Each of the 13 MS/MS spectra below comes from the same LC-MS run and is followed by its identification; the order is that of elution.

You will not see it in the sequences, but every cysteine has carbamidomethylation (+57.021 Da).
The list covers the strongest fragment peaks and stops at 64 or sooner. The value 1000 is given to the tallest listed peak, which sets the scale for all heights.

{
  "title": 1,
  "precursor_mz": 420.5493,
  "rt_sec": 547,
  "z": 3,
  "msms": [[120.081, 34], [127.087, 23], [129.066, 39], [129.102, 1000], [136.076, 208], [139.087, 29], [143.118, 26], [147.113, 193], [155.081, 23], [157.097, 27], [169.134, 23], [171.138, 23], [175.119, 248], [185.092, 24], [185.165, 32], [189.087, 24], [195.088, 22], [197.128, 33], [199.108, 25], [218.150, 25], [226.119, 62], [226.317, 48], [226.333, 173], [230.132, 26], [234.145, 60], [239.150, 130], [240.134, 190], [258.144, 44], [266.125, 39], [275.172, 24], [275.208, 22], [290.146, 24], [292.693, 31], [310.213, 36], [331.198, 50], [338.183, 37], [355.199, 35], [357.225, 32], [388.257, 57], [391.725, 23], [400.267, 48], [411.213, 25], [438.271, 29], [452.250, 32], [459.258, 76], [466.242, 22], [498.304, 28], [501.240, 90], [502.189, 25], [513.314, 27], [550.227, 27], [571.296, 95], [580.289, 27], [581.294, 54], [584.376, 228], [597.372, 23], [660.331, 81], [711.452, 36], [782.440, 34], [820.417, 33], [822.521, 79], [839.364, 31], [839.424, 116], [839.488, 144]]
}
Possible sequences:
- QRESVGGSPQSK 0.90
Precursor mass error: -0.4 ppm
Precursor neutral mass: 1258.626 Da
Matched peaks: 129.102 = y1-H2O, 147.113 = y1, 501.240 = b4, 660.331 = y7, 459.258 = y4, 234.145 = y2, 230.132 = y4++

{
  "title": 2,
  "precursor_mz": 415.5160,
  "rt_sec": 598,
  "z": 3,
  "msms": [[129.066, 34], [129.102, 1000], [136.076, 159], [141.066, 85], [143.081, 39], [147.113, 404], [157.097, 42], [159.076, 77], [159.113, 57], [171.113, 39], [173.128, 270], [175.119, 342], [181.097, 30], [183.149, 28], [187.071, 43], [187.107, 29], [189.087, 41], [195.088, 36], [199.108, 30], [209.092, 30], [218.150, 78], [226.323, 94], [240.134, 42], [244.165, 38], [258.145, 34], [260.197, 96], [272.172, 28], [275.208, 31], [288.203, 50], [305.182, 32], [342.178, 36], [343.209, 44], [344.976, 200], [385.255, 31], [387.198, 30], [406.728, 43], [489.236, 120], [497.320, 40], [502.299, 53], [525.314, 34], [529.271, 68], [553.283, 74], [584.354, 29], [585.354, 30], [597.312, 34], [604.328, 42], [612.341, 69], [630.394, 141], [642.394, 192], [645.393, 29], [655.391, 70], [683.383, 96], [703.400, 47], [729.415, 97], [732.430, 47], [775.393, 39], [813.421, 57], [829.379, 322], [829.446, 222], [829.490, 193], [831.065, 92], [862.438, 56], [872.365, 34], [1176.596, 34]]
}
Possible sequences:
- ADSVCDGHAGQK 0.90
Precursor mass error: +0.8 ppm
Precursor neutral mass: 1243.526 Da
Matched peaks: 129.102 = y1-H2O, 147.113 = y1, 159.076 = a2, 187.071 = b2, 597.312 = y6, 258.145 = y2-NH3, 872.365 = y8

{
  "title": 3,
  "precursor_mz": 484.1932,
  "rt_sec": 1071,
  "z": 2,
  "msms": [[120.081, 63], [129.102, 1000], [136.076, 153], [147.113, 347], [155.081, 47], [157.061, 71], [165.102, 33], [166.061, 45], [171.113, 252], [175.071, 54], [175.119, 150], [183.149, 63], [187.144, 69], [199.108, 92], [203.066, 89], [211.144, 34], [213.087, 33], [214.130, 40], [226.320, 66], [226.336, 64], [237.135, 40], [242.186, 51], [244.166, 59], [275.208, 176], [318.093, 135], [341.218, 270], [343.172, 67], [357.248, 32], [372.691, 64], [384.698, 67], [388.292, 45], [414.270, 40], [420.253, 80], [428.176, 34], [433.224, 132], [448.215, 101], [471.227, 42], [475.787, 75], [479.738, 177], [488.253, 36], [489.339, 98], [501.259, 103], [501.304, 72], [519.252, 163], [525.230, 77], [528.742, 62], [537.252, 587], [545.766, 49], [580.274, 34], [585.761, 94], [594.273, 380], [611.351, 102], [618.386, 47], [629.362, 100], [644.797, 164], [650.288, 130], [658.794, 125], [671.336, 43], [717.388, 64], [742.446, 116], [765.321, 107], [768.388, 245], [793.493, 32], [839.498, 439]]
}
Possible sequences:
- SDDMASADR 0.90
Precursor mass error: +0.6 ppm
Precursor neutral mass: 966.372 Da
Matched peaks: 519.252 = y5, 175.119 = y1, 318.093 = b3, 650.288 = y6, 765.321 = y7, 448.215 = y4, 203.066 = b2, 343.172 = y3-H2O, 175.071 = a2
Probable co-eluting peptide: KPIQSGPLK/2 at m/z 484.30, with 147.113 = y1, 357.248 = y3, 414.270 = y4, 501.304 = y5, 611.351 = b6, 629.362 = y6, 742.446 = y7, 839.498 = y8

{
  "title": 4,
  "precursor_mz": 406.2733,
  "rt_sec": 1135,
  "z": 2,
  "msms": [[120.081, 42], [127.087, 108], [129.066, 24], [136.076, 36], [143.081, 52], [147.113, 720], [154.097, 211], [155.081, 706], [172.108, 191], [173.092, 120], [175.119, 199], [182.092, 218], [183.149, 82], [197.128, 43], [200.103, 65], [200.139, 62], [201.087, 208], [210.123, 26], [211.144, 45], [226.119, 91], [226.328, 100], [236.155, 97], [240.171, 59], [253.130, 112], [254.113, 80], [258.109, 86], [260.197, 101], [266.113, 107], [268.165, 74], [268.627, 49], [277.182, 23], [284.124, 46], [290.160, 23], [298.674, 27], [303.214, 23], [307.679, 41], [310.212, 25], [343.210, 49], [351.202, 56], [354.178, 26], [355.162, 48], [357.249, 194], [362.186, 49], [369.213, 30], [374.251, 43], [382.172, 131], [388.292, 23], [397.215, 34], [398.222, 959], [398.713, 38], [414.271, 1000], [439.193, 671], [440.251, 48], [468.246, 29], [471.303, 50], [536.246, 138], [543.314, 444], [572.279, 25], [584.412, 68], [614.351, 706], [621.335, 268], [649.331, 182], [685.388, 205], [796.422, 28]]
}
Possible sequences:
- QVPVLKK 0.90
Precursor mass error: -0.8 ppm
Precursor neutral mass: 810.532 Da
Matched peaks: 147.113 = y1, 584.412 = y5, 200.139 = a2, 210.123 = b2-H2O, 388.292 = y3
Probable co-eluting peptide: QAAEGPLK/2 at m/z 407.23, with 200.103 = b2, 260.197 = y2, 357.249 = y3, 414.271 = y4, 543.314 = y5, 614.351 = y6, 685.388 = y7

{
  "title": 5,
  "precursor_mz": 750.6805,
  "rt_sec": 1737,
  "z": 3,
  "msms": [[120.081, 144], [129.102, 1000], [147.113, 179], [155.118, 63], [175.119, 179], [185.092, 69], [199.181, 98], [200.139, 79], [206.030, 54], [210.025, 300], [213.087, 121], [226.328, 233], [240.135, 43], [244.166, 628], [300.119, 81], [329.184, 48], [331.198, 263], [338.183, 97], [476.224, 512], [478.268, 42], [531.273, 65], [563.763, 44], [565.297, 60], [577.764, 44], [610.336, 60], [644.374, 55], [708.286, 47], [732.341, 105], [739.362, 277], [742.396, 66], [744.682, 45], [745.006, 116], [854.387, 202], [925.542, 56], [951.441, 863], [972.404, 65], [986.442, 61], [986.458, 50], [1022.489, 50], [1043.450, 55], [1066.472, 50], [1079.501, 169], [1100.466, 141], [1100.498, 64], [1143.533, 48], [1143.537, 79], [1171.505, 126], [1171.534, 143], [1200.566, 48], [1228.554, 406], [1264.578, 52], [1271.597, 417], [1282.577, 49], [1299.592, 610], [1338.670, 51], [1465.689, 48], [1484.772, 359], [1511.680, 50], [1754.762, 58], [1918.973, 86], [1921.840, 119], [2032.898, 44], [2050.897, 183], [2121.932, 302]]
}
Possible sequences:
- KAEGEREGEGGAGAPDSSSFSPK 0.99
Precursor mass error: +0.0 ppm
Precursor neutral mass: 2249.020 Da
Matched peaks: 129.102 = y1-H2O, 951.441 = y9, 244.166 = y2, 1299.592 = b14, 476.224 = y9++, 1271.597 = a14, 1228.554 = b13, 2121.932 = y22, 739.362 = y7, 331.198 = y3, 854.387 = y8, 2050.897 = y21, 147.113 = y1, 1079.501 = y11, 120.081 = F immonium, 1171.534 = b12, 213.087 = int. PD, 1921.840 = y20, 745.006 = parent-NH3+++, 300.119 = int. PDS, 200.139 = b2, 1143.537 = a12, 185.092 = b4-NH3++, 1100.498 = b11, 565.297 = y5, 1754.762 = b19-H2O, 1043.450 = b22-H2O++, 1264.578 = y14, 1511.680 = b16, 986.458 = b9, 1282.577 = b14-NH3, 329.184 = b3, 1200.566 = a13, 744.682 = parent-H2O+++, 2032.898 = y21-H2O, 478.268 = y4

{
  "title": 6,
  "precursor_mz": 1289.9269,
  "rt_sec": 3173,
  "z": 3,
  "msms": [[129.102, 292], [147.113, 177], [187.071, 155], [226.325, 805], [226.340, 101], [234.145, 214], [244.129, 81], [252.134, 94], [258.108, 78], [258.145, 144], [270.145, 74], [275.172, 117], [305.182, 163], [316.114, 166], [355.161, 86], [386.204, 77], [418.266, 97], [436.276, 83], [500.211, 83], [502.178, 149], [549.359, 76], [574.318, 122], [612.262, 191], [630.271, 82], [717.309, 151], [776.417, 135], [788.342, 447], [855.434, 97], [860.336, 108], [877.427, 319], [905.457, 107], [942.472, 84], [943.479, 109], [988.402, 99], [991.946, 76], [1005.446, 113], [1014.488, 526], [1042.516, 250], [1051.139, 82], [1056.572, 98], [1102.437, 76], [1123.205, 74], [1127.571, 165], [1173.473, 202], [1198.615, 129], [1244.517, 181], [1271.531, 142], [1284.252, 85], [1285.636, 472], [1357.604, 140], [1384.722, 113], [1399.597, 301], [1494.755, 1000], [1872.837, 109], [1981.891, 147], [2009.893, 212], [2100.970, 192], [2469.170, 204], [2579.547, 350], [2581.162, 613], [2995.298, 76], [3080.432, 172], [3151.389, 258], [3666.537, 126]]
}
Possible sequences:
- GEEADKSAPEQEQPATVSQEEDQVSAIHSSEGLEQK 0.99
Precursor mass error: +0.6 ppm
Precursor neutral mass: 3866.759 Da
Matched peaks: 1494.755 = y14-H2O, 1014.488 = y9, 1285.636 = y12, 788.342 = b8, 877.427 = y8, 1399.597 = b13, 129.102 = y1-H2O, 2469.170 = y23, 2100.970 = y19, 612.262 = b6-H2O, 147.113 = y1, 3080.432 = y28, 316.114 = b3, 1127.571 = y10, 187.071 = b2, 717.309 = b7, 502.178 = b5, 258.145 = y2-NH3, 1271.531 = b12, 1198.615 = y11, 574.318 = y5, 275.172 = y2, 252.134 = int. PAT-H2O, 355.161 = int. PEQ, 1284.252 = parent-NH3+++, 630.271 = b6, 244.129 = int. DK, 258.108 = int. EQ, 386.204 = y3-H2O, 991.946 = b19++, 270.145 = int. PAT

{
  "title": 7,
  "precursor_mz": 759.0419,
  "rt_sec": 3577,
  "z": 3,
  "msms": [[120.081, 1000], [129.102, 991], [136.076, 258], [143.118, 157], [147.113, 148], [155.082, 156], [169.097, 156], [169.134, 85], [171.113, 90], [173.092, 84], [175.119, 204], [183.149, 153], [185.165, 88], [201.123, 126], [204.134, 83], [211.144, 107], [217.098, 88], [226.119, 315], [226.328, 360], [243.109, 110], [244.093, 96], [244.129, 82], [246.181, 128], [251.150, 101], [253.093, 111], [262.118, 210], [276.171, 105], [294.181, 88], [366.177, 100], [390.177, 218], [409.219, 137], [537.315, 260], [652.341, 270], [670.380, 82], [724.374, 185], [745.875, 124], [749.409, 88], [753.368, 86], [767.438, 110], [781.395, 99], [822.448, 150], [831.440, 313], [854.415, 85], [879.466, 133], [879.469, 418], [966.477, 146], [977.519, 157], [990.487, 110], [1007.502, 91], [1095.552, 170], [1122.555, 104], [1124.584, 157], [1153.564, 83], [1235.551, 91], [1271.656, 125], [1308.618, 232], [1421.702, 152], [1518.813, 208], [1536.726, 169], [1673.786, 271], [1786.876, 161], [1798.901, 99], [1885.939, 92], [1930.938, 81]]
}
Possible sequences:
- FNQVLHDIGENEGGIDKFSR 0.99
Precursor mass error: +0.4 ppm
Precursor neutral mass: 2274.104 Da
Matched peaks: 120.081 = F immonium, 879.469 = y8, 1673.786 = y15, 652.341 = y5, 537.315 = y4, 1308.618 = y12, 390.177 = b3, 262.118 = b2, 175.119 = y1, 1536.726 = y14, 1786.876 = y16, 143.118 = int. IG-CO, 1421.702 = y13, 822.448 = y7, 409.219 = y3, 253.093 = int. HD, 243.109 = int. NQ, 276.171 = int. KF, 1122.555 = y10, 251.150 = int. LH, 366.177 = int. LHD, 244.093 = int. EN, 1885.939 = y17, 171.113 = int. IG, 753.368 = parent-NH3+++, 854.415 = b7, 1153.564 = b10, 244.129 = int. DK

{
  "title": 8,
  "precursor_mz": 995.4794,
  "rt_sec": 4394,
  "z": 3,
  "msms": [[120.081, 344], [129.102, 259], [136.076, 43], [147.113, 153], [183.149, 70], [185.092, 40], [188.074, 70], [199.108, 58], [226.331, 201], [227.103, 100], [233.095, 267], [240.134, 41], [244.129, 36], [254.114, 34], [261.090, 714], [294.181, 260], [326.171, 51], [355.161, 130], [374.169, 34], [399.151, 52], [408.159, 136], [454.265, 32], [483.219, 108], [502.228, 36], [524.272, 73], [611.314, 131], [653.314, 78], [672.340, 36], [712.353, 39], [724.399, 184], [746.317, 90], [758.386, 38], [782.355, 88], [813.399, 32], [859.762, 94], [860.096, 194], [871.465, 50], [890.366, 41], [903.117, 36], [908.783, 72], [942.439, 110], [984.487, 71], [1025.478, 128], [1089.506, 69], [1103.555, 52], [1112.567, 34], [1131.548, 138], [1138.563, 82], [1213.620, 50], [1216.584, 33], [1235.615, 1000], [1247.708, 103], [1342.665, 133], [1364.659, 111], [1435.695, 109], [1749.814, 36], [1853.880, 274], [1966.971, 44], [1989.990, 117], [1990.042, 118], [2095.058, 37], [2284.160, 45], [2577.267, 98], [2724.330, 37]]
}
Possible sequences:
- MEFPEQQKLPSSFAEPLDKEETEFK 0.99
Precursor mass error: +0.1 ppm
Precursor neutral mass: 2983.416 Da
Matched peaks: 1235.615 = y10, 261.090 = b2, 120.081 = F immonium, 1853.880 = y16, 233.095 = a2, 294.181 = y2, 129.102 = y1-H2O, 860.096 = y22+++ M+1, 724.399 = int. PEQQKL, 147.113 = y1, 1131.548 = b9, 408.159 = b3, 611.314 = int. PEQQK, 355.161 = int. PEQ, 1025.478 = y8, 1364.659 = y11, 1435.695 = y12, 483.219 = int. PEQQ, 227.103 = int. PE, 2577.267 = y22, 859.762 = y22+++, 782.355 = y6, 1138.563 = y9, 653.314 = y5, 524.272 = y4, 908.783 = y23+++, 199.108 = int. PE-CO, 1103.555 = y19-NH3++, 326.171 = int. PLD, 1966.971 = y17, 890.366 = b7, 185.092 = int. PS, 712.353 = int. PLDKEE, 2095.058 = y18, 2724.330 = y23, 244.129 = int. DK, 1749.814 = b15, 502.228 = int. FPEQ, 374.169 = int. EFP, 454.265 = int. PLDK

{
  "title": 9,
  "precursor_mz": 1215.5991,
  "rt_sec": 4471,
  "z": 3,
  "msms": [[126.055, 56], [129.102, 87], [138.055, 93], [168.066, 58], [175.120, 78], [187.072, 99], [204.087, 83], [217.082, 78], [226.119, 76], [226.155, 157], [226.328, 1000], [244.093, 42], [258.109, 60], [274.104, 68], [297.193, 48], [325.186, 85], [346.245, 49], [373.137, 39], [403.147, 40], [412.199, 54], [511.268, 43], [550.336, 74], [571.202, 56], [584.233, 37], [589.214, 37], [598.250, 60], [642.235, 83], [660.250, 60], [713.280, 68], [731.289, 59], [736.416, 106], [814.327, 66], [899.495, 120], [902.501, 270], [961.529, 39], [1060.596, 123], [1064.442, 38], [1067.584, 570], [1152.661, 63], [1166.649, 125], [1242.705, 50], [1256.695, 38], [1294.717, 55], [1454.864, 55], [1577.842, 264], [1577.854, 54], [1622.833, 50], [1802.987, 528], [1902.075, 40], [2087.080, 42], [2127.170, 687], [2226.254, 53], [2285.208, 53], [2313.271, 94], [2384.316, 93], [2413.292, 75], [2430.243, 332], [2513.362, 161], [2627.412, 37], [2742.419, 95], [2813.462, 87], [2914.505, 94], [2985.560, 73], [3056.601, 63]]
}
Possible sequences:
- SEGEGEAATADDGAASVPGAVPKPWQVPAPASEVQIR 0.99
Precursor mass error: +0.0 ppm
Precursor neutral mass: 3643.775 Da
Matched peaks: 2127.170 = y20, 1067.584 = y10, 1802.987 = y16, 1577.842 = y14, 226.155 = int. PK, 1166.649 = y11, 899.495 = y8, 736.416 = int. PKPWQV, 187.072 = int. EG, 2742.419 = y27, 2914.505 = y29, 2313.271 = y22, 2384.316 = y23, 2813.462 = y28, 325.186 = int. QVP, 642.235 = b7-H2O, 175.120 = y1, 217.082 = b2, 226.119 = int. PGA, 550.336 = int. PGAVPK, 2985.560 = y30, 713.280 = b8-H2O, 274.104 = b3, 814.327 = b9-H2O, 3056.601 = y31, 660.250 = b7, 258.109 = int. GEA, 731.289 = b8, 571.202 = b6-H2O, 1294.717 = y12, 412.199 = int. PWQ, 2226.254 = y21, 511.268 = int. PWQV, 244.093 = int. GEG, 403.147 = b4, 1902.075 = y17, 373.137 = int. EGEG, 1256.695 = y25++, 2627.412 = y26, 589.214 = b6

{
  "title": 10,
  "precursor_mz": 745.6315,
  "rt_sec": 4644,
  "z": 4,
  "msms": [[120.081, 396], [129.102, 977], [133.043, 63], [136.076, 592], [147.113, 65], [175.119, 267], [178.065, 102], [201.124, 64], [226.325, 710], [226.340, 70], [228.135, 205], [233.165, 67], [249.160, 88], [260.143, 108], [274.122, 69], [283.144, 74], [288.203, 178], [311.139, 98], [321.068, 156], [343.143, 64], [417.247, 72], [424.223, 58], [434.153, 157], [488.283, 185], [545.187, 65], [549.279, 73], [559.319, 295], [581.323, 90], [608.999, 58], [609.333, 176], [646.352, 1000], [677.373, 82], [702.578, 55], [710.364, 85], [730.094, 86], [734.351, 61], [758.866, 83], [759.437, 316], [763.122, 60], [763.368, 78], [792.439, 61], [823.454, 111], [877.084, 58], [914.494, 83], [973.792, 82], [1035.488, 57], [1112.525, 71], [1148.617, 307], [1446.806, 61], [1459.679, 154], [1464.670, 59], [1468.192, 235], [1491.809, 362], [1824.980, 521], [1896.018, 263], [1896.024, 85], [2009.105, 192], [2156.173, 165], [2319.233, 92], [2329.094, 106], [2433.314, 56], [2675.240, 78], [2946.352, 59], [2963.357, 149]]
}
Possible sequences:
- VQCCLYFIAPSGHGLKPLDIEFMKR 0.99
Precursor mass error: -0.0 ppm
Precursor neutral mass: 2978.497 Da
Matched peaks: 136.076 = Y immonium, 1824.980 = y16, 120.081 = F immonium, 1148.617 = y9, 175.119 = y1, 1896.018 = y17, 228.135 = b2, 2009.105 = y18, 2156.173 = y19, 434.153 = int. CCL, 823.454 = y6, 2319.233 = y20, 581.323 = y4, 710.364 = y5, 549.279 = int. PSGHGL, 133.043 = C(cam) immonium, 1446.806 = y12, 792.439 = y13++, 608.999 = y16+++, 424.223 = int. LYF

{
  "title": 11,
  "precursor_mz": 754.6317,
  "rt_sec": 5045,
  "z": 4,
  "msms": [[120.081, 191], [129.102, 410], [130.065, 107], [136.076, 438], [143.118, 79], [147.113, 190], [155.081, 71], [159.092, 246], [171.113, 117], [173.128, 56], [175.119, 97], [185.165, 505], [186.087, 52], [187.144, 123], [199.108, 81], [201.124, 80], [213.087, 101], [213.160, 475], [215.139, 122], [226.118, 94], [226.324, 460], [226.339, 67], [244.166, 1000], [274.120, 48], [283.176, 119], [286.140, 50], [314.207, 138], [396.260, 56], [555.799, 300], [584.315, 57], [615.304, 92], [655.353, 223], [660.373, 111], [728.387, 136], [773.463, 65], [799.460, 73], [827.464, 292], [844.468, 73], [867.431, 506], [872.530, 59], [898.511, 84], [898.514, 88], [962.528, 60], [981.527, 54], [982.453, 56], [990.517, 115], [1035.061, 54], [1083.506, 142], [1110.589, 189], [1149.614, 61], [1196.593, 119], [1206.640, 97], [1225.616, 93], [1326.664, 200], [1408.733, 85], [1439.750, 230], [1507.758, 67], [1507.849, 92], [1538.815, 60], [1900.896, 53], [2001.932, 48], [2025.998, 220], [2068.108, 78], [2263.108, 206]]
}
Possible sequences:
- RGCQLLVYPGAFNMTTGPAHWELLQR 0.90
Precursor mass error: -1.0 ppm
Precursor neutral mass: 3014.498 Da
Matched peaks: 867.431 = b23+++, 136.076 = Y immonium, 827.464 = b7, 159.092 = W immonium, 2025.998 = y18, 120.081 = F immonium, 728.387 = b6, 990.517 = b8, 1206.640 = y10, 175.119 = y1, 226.118 = int. PGA, 615.304 = b5, 1408.733 = y12, 844.468 = y6, 799.460 = a7, 1149.614 = y9, 962.528 = a8, 981.527 = y7

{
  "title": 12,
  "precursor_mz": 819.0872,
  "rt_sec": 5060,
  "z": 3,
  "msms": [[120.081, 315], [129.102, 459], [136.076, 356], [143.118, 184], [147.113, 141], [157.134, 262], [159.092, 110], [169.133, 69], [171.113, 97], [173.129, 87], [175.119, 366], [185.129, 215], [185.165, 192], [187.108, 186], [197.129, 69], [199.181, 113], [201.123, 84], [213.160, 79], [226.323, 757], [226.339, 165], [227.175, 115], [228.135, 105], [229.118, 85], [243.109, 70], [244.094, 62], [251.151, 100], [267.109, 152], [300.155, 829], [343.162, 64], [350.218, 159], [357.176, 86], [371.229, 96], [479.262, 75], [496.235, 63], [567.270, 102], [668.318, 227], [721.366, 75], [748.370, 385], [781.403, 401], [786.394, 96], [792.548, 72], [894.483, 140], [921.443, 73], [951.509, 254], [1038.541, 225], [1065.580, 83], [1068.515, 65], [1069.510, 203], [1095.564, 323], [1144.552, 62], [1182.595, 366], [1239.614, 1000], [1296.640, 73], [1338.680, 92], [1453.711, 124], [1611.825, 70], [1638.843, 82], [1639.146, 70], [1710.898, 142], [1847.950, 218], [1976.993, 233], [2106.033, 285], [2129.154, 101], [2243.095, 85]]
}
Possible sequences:
- VLHEEHVELLMEEFEFLRR 0.90
Precursor mass error: +1.3 ppm
Precursor neutral mass: 2454.240 Da
Matched peaks: 748.370 = y17+++, 175.119 = y1, 120.081 = F immonium, 2106.033 = y16, 1976.993 = y15, 1847.950 = y14, 185.165 = a2, 350.218 = b3, 1710.898 = y13, 2243.095 = y17, 213.160 = b2, 721.366 = b12-H2O++, 479.262 = b4, 1611.825 = y12

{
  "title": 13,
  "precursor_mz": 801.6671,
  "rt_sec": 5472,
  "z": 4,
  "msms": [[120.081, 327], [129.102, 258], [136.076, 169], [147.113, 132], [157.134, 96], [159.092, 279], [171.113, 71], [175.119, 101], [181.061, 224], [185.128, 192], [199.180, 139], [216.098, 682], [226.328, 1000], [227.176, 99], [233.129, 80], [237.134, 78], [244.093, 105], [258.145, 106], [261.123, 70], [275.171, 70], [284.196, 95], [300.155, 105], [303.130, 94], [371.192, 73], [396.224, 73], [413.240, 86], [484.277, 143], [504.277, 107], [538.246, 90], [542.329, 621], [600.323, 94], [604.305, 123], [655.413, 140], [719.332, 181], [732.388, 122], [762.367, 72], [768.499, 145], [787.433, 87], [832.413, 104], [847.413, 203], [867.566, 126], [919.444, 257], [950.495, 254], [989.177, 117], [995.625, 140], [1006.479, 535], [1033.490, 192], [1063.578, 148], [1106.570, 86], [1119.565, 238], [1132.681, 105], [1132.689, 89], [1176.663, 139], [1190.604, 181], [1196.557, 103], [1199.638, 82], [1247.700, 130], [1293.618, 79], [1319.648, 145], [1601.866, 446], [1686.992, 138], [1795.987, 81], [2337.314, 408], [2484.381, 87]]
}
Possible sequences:
- SQSSNDTFPTAMHIAAALEVHQVLLPGLQK 0.90
Precursor mass error: -1.6 ppm
Precursor neutral mass: 3202.639 Da
Matched peaks: 216.098 = b2, 542.329 = y5, 2337.314 = y22, 120.081 = F immonium, 129.102 = y1-H2O, 768.499 = y7, 655.413 = y6, 995.625 = y9, 1686.992 = y16, 147.113 = y1, 867.566 = y8, 258.145 = y2-NH3, 1132.681 = y10, 303.130 = b3, 538.246 = int. PTAMH, 2484.381 = y23, 413.240 = int. ALEV, 396.224 = int. PGLQ, 275.171 = y2
Probable co-eluting peptide: ILAGDYEFDSPYWDDISQAAK/3 at m/z 802.04, with 227.176 = b2, 504.277 = y5, 732.388 = y7, 762.367 = b7, 847.413 = y8, 1033.490 = y9, 1196.557 = y10, 1293.618 = y11

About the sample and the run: The sample derives from Rattus norvegicus. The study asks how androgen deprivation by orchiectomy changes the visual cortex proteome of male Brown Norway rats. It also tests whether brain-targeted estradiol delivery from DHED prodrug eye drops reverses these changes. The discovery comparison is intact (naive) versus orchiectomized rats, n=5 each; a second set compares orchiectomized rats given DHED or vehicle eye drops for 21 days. Experimental condition: strain: Brown Norway; material: visual cortex; treatment: orchiectomy. Proteins were subjected to digestion with trypsin. The mass spectrometer was Orbitrap Exploris 480.